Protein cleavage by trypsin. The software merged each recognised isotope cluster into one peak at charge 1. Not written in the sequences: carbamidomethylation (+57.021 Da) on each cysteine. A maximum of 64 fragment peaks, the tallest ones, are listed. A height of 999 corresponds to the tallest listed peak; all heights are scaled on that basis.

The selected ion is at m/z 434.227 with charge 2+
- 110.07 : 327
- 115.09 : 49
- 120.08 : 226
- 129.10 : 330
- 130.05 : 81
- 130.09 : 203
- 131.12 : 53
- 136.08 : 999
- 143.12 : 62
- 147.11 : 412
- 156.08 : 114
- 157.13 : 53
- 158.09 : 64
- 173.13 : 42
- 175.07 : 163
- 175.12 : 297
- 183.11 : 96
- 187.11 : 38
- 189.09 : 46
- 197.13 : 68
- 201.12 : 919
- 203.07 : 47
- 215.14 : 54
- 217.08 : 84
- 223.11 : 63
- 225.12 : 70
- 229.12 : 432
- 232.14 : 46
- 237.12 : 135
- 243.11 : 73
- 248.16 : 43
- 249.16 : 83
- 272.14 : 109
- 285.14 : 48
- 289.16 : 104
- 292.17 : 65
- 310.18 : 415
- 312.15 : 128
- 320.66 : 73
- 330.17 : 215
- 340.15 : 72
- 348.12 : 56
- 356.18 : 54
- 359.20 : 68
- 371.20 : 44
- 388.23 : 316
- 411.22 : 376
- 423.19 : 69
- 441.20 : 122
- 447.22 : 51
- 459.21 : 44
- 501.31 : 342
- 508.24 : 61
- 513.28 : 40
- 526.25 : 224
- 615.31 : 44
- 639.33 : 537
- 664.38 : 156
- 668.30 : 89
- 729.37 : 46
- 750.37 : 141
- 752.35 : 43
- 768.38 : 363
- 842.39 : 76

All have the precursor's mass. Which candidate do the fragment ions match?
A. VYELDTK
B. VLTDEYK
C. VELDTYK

VELDTYK, labeled C.

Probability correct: 99%
Peak labels: 129.10 is y1-H2O | 130.09 is y1-NH3 | 136.08 is imm(Y) | 147.11 is y1 | 189.09 is int DT-CO | 201.12 is a2 | 217.08 is int DT | 229.12 is b2 | 292.17 is y2-H2O | 310.18 is y2 | 312.15 is int LDT-H2O | 330.17 is int LDT | 411.22 is y3 | 459.21 is int ELDT | 508.24 is y4-H2O | 526.25 is y4 | 639.33 is y5 | 750.37 is y6-H2O | 768.38 is y6